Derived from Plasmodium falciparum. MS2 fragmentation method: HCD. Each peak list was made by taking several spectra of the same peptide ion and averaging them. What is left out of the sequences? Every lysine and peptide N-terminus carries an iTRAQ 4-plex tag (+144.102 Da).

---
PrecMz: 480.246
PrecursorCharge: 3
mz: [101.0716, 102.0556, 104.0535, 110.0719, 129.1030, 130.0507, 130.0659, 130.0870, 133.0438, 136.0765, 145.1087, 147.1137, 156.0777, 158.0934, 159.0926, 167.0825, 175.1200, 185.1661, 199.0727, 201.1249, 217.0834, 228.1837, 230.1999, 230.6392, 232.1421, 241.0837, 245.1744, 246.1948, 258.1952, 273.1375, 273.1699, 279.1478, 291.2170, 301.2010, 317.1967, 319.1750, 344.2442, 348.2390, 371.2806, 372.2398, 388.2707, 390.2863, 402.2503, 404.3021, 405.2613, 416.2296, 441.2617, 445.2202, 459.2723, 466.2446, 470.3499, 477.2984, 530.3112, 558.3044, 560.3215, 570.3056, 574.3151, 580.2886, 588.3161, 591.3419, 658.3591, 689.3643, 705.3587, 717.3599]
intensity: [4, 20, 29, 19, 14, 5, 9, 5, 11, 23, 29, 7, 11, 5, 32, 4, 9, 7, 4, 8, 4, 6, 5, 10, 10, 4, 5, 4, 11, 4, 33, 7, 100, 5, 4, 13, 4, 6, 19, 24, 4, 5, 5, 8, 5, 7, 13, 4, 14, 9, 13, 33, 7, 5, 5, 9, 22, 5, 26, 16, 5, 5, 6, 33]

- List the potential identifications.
  QVSEEMNWK
Confidence: almost certain
Also possible: none

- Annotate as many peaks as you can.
  291.22 -> y1; 477.30 -> y2; 591.34 -> y3; 273.17 -> b1; 372.24 -> b2; 459.27 -> b3; 588.32 -> b4; 717.36 -> b5; 230.64 -> y2-NH3^2+; 574.32 -> y3-NH3; 705.36 -> y4-NH3; 441.26 -> b3-H2O; 570.31 -> b4-H2O; 245.17 -> a1; 344.24 -> a2; 560.32 -> a4; 689.36 -> a5; 199.07 -> int(SE-H2O); 217.08 -> int(SE); 101.07 -> Imm-Q; 102.06 -> Imm-E; 104.05 -> Imm-M; 159.09 -> Imm-W; 145.11 -> cleaved tag

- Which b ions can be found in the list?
  b1, b2, b3, b4 and b5.

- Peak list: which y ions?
  y1, y2 and y3.